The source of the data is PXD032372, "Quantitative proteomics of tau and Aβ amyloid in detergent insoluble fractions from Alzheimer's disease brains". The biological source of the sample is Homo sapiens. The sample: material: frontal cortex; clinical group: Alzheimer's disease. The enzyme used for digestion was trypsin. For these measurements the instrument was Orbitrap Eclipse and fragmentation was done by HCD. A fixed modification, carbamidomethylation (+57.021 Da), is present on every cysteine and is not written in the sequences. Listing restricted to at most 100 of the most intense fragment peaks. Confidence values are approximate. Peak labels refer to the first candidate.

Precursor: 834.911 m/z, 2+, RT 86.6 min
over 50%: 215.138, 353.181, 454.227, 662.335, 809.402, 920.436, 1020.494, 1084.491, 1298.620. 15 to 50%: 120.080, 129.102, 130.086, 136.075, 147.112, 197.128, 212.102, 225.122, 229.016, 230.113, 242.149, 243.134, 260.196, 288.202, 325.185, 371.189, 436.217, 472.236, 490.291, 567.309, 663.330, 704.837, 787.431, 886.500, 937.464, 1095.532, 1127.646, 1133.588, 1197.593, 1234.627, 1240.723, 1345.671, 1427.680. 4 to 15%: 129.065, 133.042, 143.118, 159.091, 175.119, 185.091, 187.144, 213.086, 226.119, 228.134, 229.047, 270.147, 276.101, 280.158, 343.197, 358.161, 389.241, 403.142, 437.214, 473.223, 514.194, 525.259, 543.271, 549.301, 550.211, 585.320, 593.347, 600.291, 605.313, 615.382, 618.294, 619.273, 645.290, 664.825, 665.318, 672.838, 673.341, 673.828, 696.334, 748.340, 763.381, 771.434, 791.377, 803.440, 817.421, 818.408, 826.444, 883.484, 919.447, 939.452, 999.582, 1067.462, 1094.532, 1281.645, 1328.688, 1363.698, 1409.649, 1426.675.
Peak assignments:
120.08 → immonium F
129.10 → y1-H2O+
130.09 → y1-NH3+
147.11 → y1+
212.10 → internal QT-H2O
215.14 → a2+
225.12 → b2-H2O+
230.11 → internal QT
242.15 → internal IQ
243.13 → b2+
260.20 → y2+
276.10 → internal M[+15.9949]Q
343.20 → a3+
353.18 → b3-H2O+
371.19 → b3+
389.24 → y3+
403.14 → internal GDTE
454.23 → b4-H2O+
472.24 → b4+
490.29 → y4+
567.31 → b5-H2O+
585.32 → b5+
605.31 → y5+
662.34 → y6+
704.84 → y12-H2O++
809.40 → y7+
919.45 → y8-H2O+
920.44 → y8-NH3+
937.46 → y8+
1020.49 → y9-CH4SO+
1067.46 → y9-NH3+
1084.49 → y9+
1133.59 → y10-CH4SO+
1197.59 → y10+
1234.63 → y11-CH4SO+
1298.62 → y11+
1409.65 → b12+
1426.68 → y12+
Proposed peptide: EIQTLM[+15.9949]QFGDTEIK
Conf.: 0.99
PTMs: oxidation on M6 | Elemental formula: C72H117N17O26S | Calculated mass: 1667.8076 Da | Intensity explained: 62% | Bonds covered: 12 of 13 | Taxon: Homo sapiens